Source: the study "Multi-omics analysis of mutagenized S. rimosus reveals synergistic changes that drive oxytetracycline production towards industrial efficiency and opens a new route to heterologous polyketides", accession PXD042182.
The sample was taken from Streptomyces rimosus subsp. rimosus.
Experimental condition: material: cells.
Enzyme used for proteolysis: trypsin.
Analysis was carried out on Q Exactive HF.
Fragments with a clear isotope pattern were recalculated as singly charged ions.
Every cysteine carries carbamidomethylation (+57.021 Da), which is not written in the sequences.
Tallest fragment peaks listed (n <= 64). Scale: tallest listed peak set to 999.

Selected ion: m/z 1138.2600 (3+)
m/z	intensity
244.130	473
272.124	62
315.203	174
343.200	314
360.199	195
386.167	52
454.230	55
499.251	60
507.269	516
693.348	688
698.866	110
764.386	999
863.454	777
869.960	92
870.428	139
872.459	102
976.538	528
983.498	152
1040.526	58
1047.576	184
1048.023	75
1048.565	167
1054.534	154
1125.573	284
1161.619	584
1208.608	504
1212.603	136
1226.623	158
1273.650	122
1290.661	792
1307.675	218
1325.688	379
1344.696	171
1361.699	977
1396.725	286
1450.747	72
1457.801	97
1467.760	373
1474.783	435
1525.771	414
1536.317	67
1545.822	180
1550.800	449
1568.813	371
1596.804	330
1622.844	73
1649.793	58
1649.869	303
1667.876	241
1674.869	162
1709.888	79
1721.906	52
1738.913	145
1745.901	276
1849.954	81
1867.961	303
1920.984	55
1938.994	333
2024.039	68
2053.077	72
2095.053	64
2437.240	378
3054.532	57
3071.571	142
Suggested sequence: TAAVPFERPQDIAATVAEALAENAIVAWFQGR - secure
Precursor error: +0.2 ppm
Bonds covered: 22 of 31
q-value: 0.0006
Source protein: Decarbamoylnovobiocin carbamoyltransferase (novN, A0ABY3YVV6)
Measured neutral mass: 3411.758 Da
Residues the ladder does not order: T1-A3, P5-R8, P9-D11, Q30-R32
Ions assigned: 360.199 [y3 +QGR], 507.269 [y4 +F], 693.348 [y5 +W], 764.386 [y6 +A], 863.454 [y7 +V], 976.538 [y8 +I], 1047.576 [y9 +A], 1161.619 [y10 +N], 1290.661 [y11 +E], 1361.699 [y12 +A], 1474.783 [y13 +L], 1545.822 [y14 +A], 1674.869 [y15 +E], 1745.901 [y16 +A], 244.130 [b3 +TAA], 343.200 [b4 +V], 872.459 [b8], 1212.603 [b11 +PQD], 1325.688 [b12 +I], 1396.725 [b13 +A], 698.866 [b13 2+], 1467.760 [b14 +A], 1568.813 [b15 +T], 1667.876 [b16 +V], 1738.913 [b17 +A], 869.960 [b17 2+], 1867.961 [b18 +E], 1938.994 [b19 +A], 2437.240 [b24], 1307.675 [b12-H2O], 1450.747 [b14-NH3], 1550.800 [b15-H2O], 1649.869 [b16-H2O], 1849.954 [b18-H2O], 1920.984 [b19-H2O], 315.203 [a4], 272.124 [internal AEA], 386.167 [internal AENA], 454.230 [internal PQDI]